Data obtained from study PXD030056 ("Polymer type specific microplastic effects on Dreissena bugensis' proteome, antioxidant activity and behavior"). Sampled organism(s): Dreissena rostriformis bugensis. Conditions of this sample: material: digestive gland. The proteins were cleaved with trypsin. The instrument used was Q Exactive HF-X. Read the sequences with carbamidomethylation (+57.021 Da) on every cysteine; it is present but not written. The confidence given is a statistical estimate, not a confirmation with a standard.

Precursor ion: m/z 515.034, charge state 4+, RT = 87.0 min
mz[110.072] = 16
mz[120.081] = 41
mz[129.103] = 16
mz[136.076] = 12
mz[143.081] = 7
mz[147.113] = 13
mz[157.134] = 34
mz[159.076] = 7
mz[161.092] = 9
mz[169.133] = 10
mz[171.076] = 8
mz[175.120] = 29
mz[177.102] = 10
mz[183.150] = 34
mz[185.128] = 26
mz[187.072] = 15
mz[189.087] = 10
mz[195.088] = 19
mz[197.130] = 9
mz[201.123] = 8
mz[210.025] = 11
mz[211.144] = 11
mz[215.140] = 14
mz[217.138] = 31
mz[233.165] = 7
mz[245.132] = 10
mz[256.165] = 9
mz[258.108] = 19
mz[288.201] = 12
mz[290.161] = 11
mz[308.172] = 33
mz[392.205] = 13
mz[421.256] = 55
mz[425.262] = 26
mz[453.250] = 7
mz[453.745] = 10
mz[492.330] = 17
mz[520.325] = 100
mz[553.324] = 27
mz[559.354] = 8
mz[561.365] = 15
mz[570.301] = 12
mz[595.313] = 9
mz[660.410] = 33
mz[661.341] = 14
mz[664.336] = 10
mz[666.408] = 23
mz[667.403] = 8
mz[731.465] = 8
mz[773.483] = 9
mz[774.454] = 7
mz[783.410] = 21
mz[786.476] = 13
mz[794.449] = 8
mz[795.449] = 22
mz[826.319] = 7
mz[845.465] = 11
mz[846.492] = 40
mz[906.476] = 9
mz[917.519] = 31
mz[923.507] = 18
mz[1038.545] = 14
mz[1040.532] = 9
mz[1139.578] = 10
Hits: {"HGLLVPISTTDQELQHIR": "firm"}
PTMs: none
Molecular formula: C90H149N27O28
Theoretical neutral mass: 2056.1065 Da
Source protein: Eukaryotic translation initiation factor 6 (EIF6, A0A9D4EBS8)
Residues: 68-85
Residues whose order the peaks leave open: H1-G2, P6-I7, S8-T9
Annotated peaks:
mz[110.072] = 16 [imm(H)]
mz[120.081] = 41 [?]
mz[129.103] = 16 [?]
mz[136.076] = 12 [?]
mz[143.081] = 7 [?]
mz[147.113] = 13 [?]
mz[157.134] = 34 [?]
mz[159.076] = 7 [?]
mz[161.092] = 9 [ST-CO internal]
mz[169.133] = 10 [VP-CO internal]
mz[171.076] = 8 [ST-H2O internal]
mz[175.120] = 29 [y1]
mz[177.102] = 10 [?]
mz[183.150] = 34 [PI-CO internal]
mz[185.128] = 26 [?]
mz[187.072] = 15 [?]
mz[189.087] = 10 [ST internal]
mz[195.088] = 19 [b2]
mz[197.130] = 9 [VP internal]
mz[201.123] = 8 [IS internal]
mz[210.025] = 11 [?]
mz[211.144] = 11 [PI internal]
mz[215.140] = 14 [?]
mz[217.138] = 31 [?]
mz[233.165] = 7 [?]
mz[245.132] = 10 [?]
mz[256.165] = 9 [?]
mz[258.108] = 19 [QE internal]
mz[288.201] = 12 [y2]
mz[290.161] = 11 [b3-H2O]
mz[308.172] = 33 [b3]
mz[392.205] = 13 [?]
mz[421.256] = 55 [b4]
mz[425.262] = 26 [y3]
mz[453.250] = 7 [y7-H2O++]
mz[453.745] = 10 [y7-NH3++]
mz[492.330] = 17 [a5]
mz[520.325] = 100 [b5]
mz[553.324] = 27 [y4]
mz[559.354] = 8 [?]
mz[561.365] = 15 [?]
mz[570.301] = 12 [y9++]
mz[595.313] = 9 [?]
mz[660.410] = 33 [?]
mz[661.341] = 14 [?]
mz[664.336] = 10 [y11++]
mz[666.408] = 23 [y5]
mz[667.403] = 8 [?]
mz[731.465] = 8 [?]
mz[773.483] = 9 [?]
mz[774.454] = 7 [?]
mz[783.410] = 21 [?]
mz[786.476] = 13 [?]
mz[794.449] = 8 [?]
mz[795.449] = 22 [y6]
mz[826.319] = 7 [?]
mz[845.465] = 11 [?]
mz[846.492] = 40 [?]
mz[906.476] = 9 [y7-NH3]
mz[917.519] = 31 [?]
mz[923.507] = 18 [y7]
mz[1038.545] = 14 [y8]
mz[1040.532] = 9 [?]
mz[1139.578] = 10 [y9]